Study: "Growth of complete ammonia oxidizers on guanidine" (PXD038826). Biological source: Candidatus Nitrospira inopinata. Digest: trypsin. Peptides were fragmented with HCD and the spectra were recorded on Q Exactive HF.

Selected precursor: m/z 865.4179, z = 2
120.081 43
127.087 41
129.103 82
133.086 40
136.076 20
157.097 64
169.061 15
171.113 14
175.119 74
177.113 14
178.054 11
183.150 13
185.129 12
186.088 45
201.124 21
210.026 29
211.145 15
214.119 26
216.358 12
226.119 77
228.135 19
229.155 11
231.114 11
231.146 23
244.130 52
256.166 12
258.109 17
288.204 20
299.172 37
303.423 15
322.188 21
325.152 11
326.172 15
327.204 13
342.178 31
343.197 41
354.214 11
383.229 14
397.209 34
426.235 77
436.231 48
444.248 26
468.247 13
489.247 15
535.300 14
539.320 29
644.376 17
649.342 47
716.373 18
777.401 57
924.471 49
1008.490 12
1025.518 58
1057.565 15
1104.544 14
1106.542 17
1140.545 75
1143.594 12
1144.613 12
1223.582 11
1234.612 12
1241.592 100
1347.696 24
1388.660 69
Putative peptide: (+43.01)-IGQFTDTFQNVNFR 0.85; something unlisted 0.15
Modifications: carbamylation on the N-terminus
Molecular formula: C77H112N22O24
Calculated monoisotopic mass: 1728.8220 Da
Share of listed intensity explained: 50%
Bonds covered: 13 of 13
Measured neutral mass: 1728.821 Da
Ion assignments: 120.081 imm F, 129.103 a1, 157.097 b1, 175.119 y1, 186.088 int GQ, 214.119 b2, 322.188 y2, 325.152 b3-17, 342.178 b3, 436.231 y3, 489.247 b4, 535.300 y4, 649.342 y5, 777.401 y6, 924.471 y7, 1008.490 y8-17, 1025.518 y8, 1140.545 y9, 1223.582 y10-18, 1241.592 y10, 1388.660 y11